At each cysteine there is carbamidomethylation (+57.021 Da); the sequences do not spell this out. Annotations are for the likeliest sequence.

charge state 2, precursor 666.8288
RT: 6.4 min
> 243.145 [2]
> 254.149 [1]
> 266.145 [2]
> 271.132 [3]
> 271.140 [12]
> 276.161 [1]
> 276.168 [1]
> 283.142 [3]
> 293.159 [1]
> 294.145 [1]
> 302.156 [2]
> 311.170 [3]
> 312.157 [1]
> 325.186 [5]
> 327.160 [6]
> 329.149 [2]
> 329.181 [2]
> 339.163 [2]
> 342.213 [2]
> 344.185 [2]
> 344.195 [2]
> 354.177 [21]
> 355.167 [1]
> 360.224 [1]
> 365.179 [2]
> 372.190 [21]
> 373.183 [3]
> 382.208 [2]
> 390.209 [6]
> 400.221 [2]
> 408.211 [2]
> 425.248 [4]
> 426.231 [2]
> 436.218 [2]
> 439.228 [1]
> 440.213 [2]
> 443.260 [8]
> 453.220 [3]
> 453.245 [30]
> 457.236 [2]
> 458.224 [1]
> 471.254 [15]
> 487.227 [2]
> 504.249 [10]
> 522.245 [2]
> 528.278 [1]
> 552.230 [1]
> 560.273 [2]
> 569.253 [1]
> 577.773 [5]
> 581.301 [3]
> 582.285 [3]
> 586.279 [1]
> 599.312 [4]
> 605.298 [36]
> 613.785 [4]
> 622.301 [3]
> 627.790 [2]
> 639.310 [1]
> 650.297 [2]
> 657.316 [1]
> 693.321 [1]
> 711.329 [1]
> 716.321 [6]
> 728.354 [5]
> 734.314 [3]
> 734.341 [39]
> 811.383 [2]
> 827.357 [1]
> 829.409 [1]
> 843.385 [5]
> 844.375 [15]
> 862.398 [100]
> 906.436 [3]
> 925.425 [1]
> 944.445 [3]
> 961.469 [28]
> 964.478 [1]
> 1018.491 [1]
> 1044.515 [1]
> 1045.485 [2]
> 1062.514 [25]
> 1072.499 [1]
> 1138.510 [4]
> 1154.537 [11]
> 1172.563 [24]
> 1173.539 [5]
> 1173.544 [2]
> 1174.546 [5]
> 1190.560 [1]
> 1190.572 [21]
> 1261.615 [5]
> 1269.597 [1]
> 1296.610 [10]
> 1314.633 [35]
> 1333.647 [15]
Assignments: 276.168 = y2, 390.209 = y3, 504.249 = y4, 605.298 = y5, 734.341 = y6, 862.398 = y7, 961.469 = y8, 1062.514 = y9, 1190.572 = y10, 1261.615 = y11, 271.140 = b3, 372.190 = b4, 471.254 = b5, 599.312 = b6, 728.354 = b7, 829.409 = b8, 373.183 = y3-NH3, 487.227 = y4-NH3, 944.445 = y8-NH3, 1045.485 = y9-NH3, 1172.563 = y10-H2O, 1173.544 = y10-NH3, 622.301 = y11-H2O++, 354.177 = b4-H2O, 453.245 = b5-H2O, 581.301 = b6-H2O, 582.285 = b6-NH3, 711.329 = b7-NH3, 243.145 = a3, 344.195 = a4, 443.260 = a5, 311.170 = int QTV-H2O, 329.181 = int QTV, 400.221 = int AQTV, 457.236 = int QTVQ, 458.224 = int TVQE
Shortlist:
* AAQTVQETNNTR (confidence 0.99)
PTMs: none
Formula: C52H89N19O22
Calculated monoisotopic mass: 1331.6430 Da
Error: +0.1 ppm
Matched intensity: 68%
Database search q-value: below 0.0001
Species: Akkermansia muciniphila
Precursor neutral mass: 1331.643 Da
Stretches of unproven order: T11-R12

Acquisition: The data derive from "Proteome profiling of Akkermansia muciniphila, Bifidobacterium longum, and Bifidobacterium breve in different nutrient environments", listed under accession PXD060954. The sample was obtained from Akkermansia muciniphila ATCC BAA-835. Sample conditions: strain: ATCC BAA-835; treatment: monoculture; medium: BHI base medium; material: cell pellet; time: 24 h. Proteins were subjected to digestion with trypsin. What were the spectra measured on? timsTOF Pro.